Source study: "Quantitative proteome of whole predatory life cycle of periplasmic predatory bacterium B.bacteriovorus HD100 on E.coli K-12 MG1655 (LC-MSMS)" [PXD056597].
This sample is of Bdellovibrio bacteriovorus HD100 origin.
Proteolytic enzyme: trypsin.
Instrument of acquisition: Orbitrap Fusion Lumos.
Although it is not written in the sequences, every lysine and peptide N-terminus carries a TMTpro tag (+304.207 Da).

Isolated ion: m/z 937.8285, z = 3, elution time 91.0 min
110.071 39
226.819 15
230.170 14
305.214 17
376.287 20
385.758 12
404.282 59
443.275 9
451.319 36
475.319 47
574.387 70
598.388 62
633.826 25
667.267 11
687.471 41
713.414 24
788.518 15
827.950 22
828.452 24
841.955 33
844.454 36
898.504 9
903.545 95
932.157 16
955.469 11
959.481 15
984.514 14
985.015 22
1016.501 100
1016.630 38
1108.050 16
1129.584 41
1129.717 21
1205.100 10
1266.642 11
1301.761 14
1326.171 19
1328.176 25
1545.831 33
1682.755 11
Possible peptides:
- VAVLTDILGDEDHLGDMDFK (confidence 99%)
Mods: only the fixed ones
Calculated mass: 2810.4657 Da
Precursor mass error: -0.7 ppm
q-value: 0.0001
Source protein: Polyribonucleotide nucleotidyltransferase (pnp, Q6MMS2)
Residues: 478-497
Species: Bdellovibrio bacteriovorus
Observed mass: 2810.464 Da
Residues whose order the peaks leave open: G9-D10, E11-D12
Peak identities:
110.071 39 H immonium
226.819 15 ?
230.170 14 ?
305.214 17 whole tag
376.287 20 a1
385.758 12 ?
404.282 59 b1
443.275 9 ?
451.319 36 y1
475.319 47 b2
574.387 70 b3
598.388 62 y2
633.826 25 y8++
667.267 11 ?
687.471 41 b4
713.414 24 y3
788.518 15 b5
827.950 22 ?
828.452 24 ?
841.955 33 b13++
844.454 36 y4
898.504 9 ?
903.545 95 b6
932.157 16 p-NH3+++
955.469 11 ?
959.481 15 y5
984.514 14 b16++
985.015 22 b16++ 13C
1016.501 100 y6
1016.630 38 b7
1108.050 16 ?
1129.584 41 y7
1129.717 21 b8
1205.100 10 ?
1266.642 11 y8
1301.761 14 b10
1326.171 19 ?
1328.176 25 ?
1545.831 33 b12
1682.755 11 y12